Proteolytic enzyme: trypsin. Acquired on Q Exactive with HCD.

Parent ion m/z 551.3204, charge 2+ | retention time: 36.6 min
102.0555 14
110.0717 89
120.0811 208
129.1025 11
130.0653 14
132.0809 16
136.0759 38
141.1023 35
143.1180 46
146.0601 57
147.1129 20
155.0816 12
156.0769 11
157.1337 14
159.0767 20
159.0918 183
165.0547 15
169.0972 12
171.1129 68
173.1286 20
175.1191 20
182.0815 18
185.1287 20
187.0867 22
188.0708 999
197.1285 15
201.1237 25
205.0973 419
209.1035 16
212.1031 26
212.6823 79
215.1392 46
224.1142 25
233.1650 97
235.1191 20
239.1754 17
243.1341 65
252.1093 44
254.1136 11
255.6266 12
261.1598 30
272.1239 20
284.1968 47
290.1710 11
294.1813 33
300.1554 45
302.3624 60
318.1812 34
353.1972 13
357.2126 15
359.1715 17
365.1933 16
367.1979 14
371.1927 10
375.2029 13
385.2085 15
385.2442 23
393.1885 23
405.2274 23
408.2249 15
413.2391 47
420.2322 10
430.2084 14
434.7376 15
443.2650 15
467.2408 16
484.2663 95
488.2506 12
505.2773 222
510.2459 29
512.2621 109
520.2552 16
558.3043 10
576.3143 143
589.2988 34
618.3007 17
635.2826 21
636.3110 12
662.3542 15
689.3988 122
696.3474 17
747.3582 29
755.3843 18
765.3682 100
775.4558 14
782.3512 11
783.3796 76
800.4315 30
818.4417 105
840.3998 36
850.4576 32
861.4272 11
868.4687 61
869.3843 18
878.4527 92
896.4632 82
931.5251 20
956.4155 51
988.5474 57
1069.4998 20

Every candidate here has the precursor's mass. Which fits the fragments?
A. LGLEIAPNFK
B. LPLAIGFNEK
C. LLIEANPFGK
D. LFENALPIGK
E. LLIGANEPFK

A, i.e. LGLEIAPNFK.

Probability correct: 99%
Fragment matches: y1 (147.1129); y2 (294.1813); y3 (408.2249); y4 (505.2773); y5 (576.3143); y6 (689.3988); y7 (818.4417); y8 (931.5251); y9 (988.5474); b2 (171.1129); b3 (284.1968); b4 (413.2391); y1-H2O (129.1025); y4-NH3 (488.2506); y7-H2O (800.4315); a2 (143.1180); a4 (385.2442); int. GLE (300.1554); int. PNF (359.1715); int. APNF (430.2084); immonium E (102.0555); immonium F (120.0811)